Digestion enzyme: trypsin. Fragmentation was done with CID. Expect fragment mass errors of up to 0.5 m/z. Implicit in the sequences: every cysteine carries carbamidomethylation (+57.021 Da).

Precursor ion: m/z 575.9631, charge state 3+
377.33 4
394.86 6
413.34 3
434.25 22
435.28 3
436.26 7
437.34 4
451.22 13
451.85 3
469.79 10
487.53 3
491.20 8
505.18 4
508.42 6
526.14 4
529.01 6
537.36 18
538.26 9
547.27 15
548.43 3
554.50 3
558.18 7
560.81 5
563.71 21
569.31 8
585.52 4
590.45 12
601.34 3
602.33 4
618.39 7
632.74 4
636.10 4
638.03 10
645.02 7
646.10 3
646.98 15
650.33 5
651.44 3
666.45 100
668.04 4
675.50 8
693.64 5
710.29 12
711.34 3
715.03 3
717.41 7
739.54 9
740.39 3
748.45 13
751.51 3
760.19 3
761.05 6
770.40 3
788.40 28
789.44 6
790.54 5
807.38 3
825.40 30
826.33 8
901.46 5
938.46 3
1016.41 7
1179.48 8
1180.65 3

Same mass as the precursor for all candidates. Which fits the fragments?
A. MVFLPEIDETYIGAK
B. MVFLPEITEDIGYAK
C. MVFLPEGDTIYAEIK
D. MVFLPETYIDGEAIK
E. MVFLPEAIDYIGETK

Option E. Matched b and y ions stand at 6 for A, 7 for B, 6 for C, 7 for D and 18 for E.

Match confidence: 0.99
Peak identities: 413.34 -> y7++, 434.25 -> y4, 435.28 -> y4 M+1, 451.22 -> b8++, 469.79 -> y8++, 491.20 -> b4, 505.18 -> y9++, 547.27 -> y5, 548.43 -> y5 M+1, 590.45 -> b10++, 618.39 -> y11++, 638.03 -> b11-H2O++, 646.98 -> b11++, 666.45 -> b12-H2O++, 675.50 -> b12++, 710.29 -> y6, 711.34 -> y6 M+1, 717.41 -> b6, 739.54 -> y13-H2O++ or b13++, 748.45 -> y13++, 770.40 -> b7-H2O, 788.40 -> b7, 789.44 -> b7 M+1, 807.38 -> y7-H2O, 825.40 -> y7, 826.33 -> y7 M+1, 901.46 -> b8, 938.46 -> y8, 1016.41 -> b9, 1179.48 -> b10, 1180.65 -> b10 M+1